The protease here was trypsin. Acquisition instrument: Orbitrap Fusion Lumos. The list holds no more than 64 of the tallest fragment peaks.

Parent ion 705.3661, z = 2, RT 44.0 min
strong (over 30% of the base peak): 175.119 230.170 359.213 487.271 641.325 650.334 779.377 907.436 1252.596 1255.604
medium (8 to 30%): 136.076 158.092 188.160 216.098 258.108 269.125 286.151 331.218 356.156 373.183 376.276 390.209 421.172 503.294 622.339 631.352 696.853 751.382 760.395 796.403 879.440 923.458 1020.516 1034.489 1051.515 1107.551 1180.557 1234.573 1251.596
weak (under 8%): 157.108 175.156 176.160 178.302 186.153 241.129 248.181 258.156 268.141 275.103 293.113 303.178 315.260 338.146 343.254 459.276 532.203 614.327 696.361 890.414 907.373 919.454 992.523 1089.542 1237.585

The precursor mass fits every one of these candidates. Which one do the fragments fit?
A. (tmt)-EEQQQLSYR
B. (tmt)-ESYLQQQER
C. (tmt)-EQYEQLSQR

(tmt)-EQYEQLSQR, listed as C.

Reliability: 0.99
Fragment ions: 175.119 -> y(1), 303.178 -> y(2), 390.209 -> y(3), 503.294 -> y(4), 631.352 -> y(5), 760.395 -> y(6), 923.458 -> y(7), 1051.515 -> y(8), 359.213 -> b(1), 487.271 -> b(2), 650.334 -> b(3), 779.377 -> b(4), 907.436 -> b(5), 1020.516 -> b(6), 1107.551 -> b(7), 157.108 -> y(1)-18, 158.092 -> y(1)-17, 286.151 -> y(2)-17, 373.183 -> y(3)-17, 614.327 -> y(5)-17, 1034.489 -> y(8)-17, 890.414 -> b(5)-17, 1089.542 -> b(7)-18, 331.218 -> a(1), 459.276 -> a(2), 622.339 -> a(3), 751.382 -> a(4), 879.440 -> a(5), 992.523 -> a(6), 696.361 -> precursor-18^2+, 696.853 -> precursor-17^2+, 216.098 -> int(SQ), 258.108 -> int(EQ), 275.103 -> int(YE-18), 293.113 -> int(YE), 421.172 -> int(QYE), 136.076 -> imm(Y), 230.170 -> tag ion